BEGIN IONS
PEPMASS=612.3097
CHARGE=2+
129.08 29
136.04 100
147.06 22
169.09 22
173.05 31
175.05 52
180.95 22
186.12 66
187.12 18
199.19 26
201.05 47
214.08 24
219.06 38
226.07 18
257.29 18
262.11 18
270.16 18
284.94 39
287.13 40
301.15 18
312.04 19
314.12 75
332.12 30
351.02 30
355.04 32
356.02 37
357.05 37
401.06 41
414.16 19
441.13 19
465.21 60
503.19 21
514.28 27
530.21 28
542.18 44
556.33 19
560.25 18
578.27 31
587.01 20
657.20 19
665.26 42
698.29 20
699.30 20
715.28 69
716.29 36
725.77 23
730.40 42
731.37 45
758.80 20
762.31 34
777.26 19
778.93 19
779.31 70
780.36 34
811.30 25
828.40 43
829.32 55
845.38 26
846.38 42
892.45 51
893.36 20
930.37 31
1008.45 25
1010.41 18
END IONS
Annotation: 147.06: y1; 351.02: y3; 465.21: y4; 578.27: y5; 665.26: y6; 779.31: y7; 892.45: y8; 503.19: y9^2+; 219.06: b2; 332.12: b3; 129.08: y1-18; 186.12: y2-18; 560.25: y5-18; 201.05: b2-18; 314.12: b3-18; 780.36: y7 M+1; 893.36: y8 M+1
First choice: MSIINSINM(ox)GK
Match confidence: confident, 99%
Theoretical neutral mass: 1222.6050 Da
Precursor mass error: -0.1 ppm
Bonds covered: 8 of 10
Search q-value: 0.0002
Neutral mass: 1222.605 Da

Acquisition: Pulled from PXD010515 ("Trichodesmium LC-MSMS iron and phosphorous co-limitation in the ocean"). Sample from Trichodesmium erythraeum IMS101. Sample details: strain: IMS101. Proteolysis: trypsin. The instrument used was Orbitrap Fusion. Fragments were measured at unit resolution, so match them within 0.5 m/z.